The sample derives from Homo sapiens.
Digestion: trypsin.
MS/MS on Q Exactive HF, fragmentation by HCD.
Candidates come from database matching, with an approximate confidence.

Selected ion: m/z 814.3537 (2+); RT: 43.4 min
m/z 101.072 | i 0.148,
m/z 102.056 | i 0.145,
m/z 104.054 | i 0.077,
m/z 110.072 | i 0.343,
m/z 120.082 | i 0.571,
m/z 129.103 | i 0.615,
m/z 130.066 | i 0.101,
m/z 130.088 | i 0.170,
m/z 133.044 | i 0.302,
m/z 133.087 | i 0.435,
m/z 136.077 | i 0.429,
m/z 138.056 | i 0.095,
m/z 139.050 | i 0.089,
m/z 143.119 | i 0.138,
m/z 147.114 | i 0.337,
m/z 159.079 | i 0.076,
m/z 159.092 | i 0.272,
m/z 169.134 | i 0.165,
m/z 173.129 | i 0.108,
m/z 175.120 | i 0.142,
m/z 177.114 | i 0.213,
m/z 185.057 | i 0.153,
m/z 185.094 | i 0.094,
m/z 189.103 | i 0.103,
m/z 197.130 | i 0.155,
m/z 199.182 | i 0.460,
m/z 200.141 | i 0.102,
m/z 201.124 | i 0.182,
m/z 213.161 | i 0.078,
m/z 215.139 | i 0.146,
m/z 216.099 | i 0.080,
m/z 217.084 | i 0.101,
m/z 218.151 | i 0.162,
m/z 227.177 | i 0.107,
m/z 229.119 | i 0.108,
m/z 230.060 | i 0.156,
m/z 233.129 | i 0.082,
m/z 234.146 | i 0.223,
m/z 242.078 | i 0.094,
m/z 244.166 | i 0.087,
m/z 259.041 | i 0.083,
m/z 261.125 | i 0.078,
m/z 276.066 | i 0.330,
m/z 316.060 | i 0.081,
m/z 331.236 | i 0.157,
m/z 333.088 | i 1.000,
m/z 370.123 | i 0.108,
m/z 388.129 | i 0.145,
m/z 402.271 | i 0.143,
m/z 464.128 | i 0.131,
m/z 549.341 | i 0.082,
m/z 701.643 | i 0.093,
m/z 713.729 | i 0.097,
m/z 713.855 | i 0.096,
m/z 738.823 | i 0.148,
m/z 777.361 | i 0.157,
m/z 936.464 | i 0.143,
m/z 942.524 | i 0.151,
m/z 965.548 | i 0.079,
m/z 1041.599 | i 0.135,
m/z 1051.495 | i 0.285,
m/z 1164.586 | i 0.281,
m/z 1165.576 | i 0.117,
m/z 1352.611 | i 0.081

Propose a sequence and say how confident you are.
C[+57.0215]DGMLDEEEFALAK
Match confidence: almost certain, 99%

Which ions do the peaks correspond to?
{"333.088": "b3", "129.103": "y1-H2O", "120.082": "imm. F", "147.114": "y1", "276.066": "b2", "133.044": "a1", "1051.495": "y9", "1164.586": "y10", "201.124": "y2-NH3", "130.088": "y1-NH3", "218.151": "y2", "331.236": "y3", "102.056": "imm. E", "402.271": "y4", "936.464": "y8", "464.128": "b4", "200.141": "y2-H2O", "549.341": "y5", "104.054": "imm. M"}